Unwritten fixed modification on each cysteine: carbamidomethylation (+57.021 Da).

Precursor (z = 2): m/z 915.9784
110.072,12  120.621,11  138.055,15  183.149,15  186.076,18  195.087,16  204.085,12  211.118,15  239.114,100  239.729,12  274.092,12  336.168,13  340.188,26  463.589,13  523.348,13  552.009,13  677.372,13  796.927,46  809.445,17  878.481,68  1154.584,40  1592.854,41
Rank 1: THPIEVFEPGAEHIVR - 90%
Monoisotopic mass: 1829.9424 Da; Backbone bonds with an ion: 4 of 15; Order not shown by the fragments: T1-H2, I4-V6, F7-E8, P9-R16
Assignments:
878.48,y8
1154.58,y10
1592.85,y14
796.93,y14++
239.11,b2
336.17,b3
677.37,b6
211.12,a2
340.19,PIE internal
110.07,imm. H

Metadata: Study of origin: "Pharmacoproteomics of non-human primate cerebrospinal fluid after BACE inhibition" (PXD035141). The sample analysed here came from Macaca mulatta. Conditions of this sample: material: cerebrospinal fluid. The digest was prepared with trypsin. Which instrument and fragmentation? Q Exactive and HCD.